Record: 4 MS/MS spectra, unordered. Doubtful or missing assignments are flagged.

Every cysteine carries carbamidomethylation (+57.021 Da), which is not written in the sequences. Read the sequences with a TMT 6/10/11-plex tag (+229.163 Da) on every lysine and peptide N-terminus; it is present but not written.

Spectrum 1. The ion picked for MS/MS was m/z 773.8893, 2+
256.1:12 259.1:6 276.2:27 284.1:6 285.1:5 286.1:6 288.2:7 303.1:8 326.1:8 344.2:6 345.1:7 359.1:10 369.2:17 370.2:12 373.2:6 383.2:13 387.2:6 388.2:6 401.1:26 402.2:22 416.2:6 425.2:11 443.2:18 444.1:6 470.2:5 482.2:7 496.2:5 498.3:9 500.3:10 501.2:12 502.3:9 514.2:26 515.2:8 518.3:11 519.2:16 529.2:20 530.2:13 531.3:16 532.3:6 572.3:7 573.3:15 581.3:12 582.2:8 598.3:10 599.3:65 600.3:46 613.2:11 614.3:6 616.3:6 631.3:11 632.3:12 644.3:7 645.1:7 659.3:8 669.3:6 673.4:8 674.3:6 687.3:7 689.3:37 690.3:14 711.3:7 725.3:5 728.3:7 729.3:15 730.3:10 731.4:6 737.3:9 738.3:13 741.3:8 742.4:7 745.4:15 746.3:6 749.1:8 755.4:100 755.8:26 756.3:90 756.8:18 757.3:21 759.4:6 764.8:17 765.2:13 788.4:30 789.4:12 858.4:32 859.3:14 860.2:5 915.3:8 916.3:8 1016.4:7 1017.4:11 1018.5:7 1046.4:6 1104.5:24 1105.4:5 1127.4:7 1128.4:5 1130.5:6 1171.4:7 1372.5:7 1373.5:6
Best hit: LCEGTPQ(deam)EGGLR (0.60) or none of these (0.40)
Fragment matches: 288.2 -> y2 | 345.1 -> y3 | 402.2 -> y4 | 514.2 -> y5-NH3 | 515.2 -> y5-NH3 13C | 531.3 -> y5 | 532.3 -> y5 13C | 632.3 -> b3 | 689.3 -> b4 | 690.3 -> b4 13C | 757.3 -> y7 | 764.8 -> precursor-H2O++ | 858.4 -> y8 | 859.3 -> y8 13C | 1016.4 -> b7

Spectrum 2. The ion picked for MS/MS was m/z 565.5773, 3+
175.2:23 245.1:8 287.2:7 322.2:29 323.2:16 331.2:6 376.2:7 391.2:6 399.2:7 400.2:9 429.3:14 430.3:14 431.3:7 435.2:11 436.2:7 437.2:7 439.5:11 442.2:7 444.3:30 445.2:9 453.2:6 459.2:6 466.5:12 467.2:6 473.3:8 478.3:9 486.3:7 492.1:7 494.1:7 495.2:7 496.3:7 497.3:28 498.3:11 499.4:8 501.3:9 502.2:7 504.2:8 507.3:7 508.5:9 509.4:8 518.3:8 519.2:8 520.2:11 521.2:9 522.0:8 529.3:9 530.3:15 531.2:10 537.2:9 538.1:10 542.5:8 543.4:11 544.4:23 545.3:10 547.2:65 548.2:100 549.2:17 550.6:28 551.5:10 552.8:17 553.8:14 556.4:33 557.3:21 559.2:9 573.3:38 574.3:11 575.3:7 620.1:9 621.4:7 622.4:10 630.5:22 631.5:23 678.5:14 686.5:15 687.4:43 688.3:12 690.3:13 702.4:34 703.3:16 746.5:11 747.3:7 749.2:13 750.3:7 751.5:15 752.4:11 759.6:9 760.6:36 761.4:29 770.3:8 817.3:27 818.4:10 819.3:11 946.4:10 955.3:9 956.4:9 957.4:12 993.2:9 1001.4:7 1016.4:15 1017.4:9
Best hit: SGSSSDEEHGGGGM(ox)R (0.85) or none of these (0.15)
Fragment matches: 175.2 -> y1 | 322.2 -> y2 | 473.3 -> y9++ | 548.2 -> b4 | 549.2 -> b4 13C | 573.3 -> b9++ | 630.5 -> b11++ | 687.4 -> y7 or b13++ | 760.6 -> b14++

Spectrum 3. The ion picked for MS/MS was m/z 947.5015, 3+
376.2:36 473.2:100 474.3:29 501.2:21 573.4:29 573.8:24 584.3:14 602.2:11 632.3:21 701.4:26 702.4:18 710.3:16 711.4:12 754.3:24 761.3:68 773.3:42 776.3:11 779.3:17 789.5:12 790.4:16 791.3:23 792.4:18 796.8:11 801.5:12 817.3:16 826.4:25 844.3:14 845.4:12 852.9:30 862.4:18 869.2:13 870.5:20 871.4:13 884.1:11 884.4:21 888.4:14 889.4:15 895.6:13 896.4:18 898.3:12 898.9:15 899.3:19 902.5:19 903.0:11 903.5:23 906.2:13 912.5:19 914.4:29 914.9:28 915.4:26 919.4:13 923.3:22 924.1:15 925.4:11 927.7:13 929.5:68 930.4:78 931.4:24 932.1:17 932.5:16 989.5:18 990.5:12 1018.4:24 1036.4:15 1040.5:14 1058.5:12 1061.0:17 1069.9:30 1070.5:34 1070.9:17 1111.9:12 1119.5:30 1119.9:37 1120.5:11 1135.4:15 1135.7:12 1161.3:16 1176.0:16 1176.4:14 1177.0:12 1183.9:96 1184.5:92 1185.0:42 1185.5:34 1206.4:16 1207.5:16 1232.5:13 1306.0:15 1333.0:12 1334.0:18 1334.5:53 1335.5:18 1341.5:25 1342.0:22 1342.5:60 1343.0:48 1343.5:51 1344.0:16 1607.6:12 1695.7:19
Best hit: SNNSETSSVAQSGSESKVEPK as its M+1 isotope (0.99)
Fragment matches: 376.2 -> y1 | 473.2 -> y2 | 474.3 -> y2 13C | 573.4 -> y6++ | 584.3 -> y3-H2O | 602.2 -> y3 | 632.3 -> b4 | 701.4 -> y4 | 761.3 -> b5 | 817.3 -> y11++ | 844.3 -> b6-H2O | 852.9 -> y12++ | 862.4 -> b6 | 902.5 -> y13++ | 989.5 -> y15++ | 1018.4 -> b8-H2O | 1036.4 -> b8 | 1040.5 -> y16++ | 1058.5 -> y5 | 1061.0 -> b17-H2O++ | 1070.5 -> b17++ | 1119.9 -> b18++ | 1135.4 -> b9 | 1183.9 -> b19++ | 1206.4 -> b10 | 1232.5 -> b20++ | 1334.5 -> b11 | 1335.5 -> b11 13C

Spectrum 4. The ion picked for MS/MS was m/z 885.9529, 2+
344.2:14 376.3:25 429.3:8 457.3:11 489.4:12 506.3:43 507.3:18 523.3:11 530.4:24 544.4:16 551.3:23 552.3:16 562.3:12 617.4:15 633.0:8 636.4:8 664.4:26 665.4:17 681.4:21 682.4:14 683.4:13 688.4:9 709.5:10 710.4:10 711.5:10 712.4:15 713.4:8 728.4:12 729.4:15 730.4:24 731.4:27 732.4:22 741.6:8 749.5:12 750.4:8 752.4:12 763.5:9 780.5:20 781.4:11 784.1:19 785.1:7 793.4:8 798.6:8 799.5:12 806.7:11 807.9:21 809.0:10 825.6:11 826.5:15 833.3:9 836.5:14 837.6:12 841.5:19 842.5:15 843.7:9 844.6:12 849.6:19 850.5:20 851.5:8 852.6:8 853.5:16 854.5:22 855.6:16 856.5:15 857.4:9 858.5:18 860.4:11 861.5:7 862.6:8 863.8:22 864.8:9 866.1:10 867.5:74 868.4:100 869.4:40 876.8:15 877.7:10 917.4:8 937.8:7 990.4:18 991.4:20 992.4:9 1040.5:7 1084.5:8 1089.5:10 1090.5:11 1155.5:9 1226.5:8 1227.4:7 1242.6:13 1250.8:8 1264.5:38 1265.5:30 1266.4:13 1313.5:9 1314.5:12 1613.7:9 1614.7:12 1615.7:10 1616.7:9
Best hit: NISHVHTMDFSPR as its M+1 isotope (0.99)
Fragment matches: 344.2 -> b1 | 429.3 -> a2 | 457.3 -> b2 | 506.3 -> y4 | 507.3 -> y4 13C | 544.4 -> b3 | 633.0 -> b9++ | 664.4 -> b4-NH3 | 681.4 -> b4 | 752.4 -> y6 or a5 | 780.5 -> b5 | 781.4 -> b5 13C | 853.5 -> y7 | 917.4 -> b6 | 990.4 -> y8 | 1089.5 -> y9 | 1226.5 -> y10 | 1227.4 -> y10 13C | 1264.5 -> b9 | 1265.5 -> b9 13C | 1313.5 -> y11

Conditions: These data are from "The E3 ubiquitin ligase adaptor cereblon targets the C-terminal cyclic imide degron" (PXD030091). Species in the dataset: Homo sapiens and Bos taurus. The study maps C-terminal cyclic imide post-translational modifications in proteins and tests whether the E3 ligase adaptor cereblon recognises them as degrons. Proteomes of tissues (red blood cells, bovine lens) and human cell lines were profiled by TMT-labelled quantitative proteomics to see how cereblon regulates these modifications globally. Sample conditions: strain: HEK293T; material: cells. Enzyme used for proteolysis: trypsin. Recorded with CID fragmentation (instrument: Orbitrap Fusion Lumos). Low-resolution MS/MS; allow 0.5 m/z on fragment masses.